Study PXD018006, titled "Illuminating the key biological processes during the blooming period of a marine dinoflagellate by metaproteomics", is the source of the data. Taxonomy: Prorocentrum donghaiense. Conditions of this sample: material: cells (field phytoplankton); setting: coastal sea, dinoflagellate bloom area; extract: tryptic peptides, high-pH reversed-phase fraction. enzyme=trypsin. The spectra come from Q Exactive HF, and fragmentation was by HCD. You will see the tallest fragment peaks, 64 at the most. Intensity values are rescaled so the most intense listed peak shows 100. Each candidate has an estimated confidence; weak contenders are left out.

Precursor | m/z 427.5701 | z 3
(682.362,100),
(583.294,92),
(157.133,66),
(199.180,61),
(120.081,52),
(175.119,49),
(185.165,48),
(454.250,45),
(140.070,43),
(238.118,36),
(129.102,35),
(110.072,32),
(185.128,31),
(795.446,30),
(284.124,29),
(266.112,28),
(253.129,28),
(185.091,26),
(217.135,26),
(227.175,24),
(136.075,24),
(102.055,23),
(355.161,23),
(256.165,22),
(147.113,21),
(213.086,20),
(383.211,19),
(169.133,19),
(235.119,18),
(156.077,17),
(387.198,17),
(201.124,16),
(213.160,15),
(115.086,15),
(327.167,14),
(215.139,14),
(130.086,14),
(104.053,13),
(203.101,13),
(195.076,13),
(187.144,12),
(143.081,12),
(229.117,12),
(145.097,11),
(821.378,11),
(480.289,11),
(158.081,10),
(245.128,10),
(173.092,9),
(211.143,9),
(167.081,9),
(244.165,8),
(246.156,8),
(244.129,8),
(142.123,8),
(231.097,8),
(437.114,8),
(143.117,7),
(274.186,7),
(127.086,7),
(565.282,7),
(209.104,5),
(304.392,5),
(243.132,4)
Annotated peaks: y1 = 175.119; y2 = 246.156; y3 = 383.211; y4 = 454.250; y5 = 583.294; y6 = 682.362; y7 = 795.446; b2 = 231.097; y5-H2O = 565.282; b2-H2O = 213.086; b3-H2O = 284.124; b4-H2O = 355.161; a1 = 102.055; a2 = 203.101; TAA internal = 244.129; AAL internal = 256.165; Imm-H = 110.072
Ranking: {"ETAALLVEAHAR": "99%"}
Modified residues: none
Calculated mass: 1279.6884 Da
Precursor error: +0.0 ppm
Intensity explained: 37%
Cleavages seen: 8 of 11
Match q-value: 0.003
Source protein: glutamate--tRNA ligase (PCOR1329_LOCUS78799, A0ABN9XQ64)
Residues: 547-558